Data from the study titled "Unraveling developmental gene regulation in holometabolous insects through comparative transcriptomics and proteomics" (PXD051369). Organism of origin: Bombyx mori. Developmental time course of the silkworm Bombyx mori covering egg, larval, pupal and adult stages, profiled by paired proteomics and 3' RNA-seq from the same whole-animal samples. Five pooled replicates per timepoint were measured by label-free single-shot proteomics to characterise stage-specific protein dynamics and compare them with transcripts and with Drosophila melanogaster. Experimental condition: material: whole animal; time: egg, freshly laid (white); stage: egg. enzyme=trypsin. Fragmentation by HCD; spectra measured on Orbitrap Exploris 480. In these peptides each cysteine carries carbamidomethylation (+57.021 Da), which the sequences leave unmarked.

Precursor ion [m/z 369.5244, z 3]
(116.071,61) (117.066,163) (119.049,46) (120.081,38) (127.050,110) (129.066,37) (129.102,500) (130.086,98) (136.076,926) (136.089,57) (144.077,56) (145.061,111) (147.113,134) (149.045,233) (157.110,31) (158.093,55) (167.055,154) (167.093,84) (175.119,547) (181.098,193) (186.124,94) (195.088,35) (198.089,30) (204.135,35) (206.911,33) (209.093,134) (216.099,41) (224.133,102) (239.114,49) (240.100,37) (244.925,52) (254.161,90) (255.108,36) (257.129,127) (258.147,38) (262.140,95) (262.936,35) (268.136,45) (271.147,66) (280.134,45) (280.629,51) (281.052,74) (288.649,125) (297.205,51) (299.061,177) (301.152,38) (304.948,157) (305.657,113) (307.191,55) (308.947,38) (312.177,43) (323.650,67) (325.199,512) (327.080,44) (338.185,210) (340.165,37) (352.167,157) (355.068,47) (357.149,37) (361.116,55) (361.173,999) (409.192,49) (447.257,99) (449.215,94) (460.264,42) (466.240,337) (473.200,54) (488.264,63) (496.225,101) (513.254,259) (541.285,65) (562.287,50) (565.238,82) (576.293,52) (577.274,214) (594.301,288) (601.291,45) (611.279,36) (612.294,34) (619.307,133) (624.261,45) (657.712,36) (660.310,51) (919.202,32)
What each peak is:
Imm-Y 136.076
b3 325.199
y1-H2O 129.102
y1 147.113
y6 619.307
y4++ 224.133
y4 447.257
y1-NH3 130.086
y2 262.140
b2 254.161
b4 488.264
b3-H2O 307.191
a3 297.205
b6 660.310
y5 562.287
y6-H2O 601.291
a4 460.264
y6-H2O++ 301.152
ID: RPAYGDGKDK
Probability correct: 99%
Modified residues: none
Theoretical neutral mass: 1105.5516 Da
Precursor mass error: -0.2 ppm
Share of listed intensity explained: 30%
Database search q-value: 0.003
Peptide ends: one end was not made by the enzyme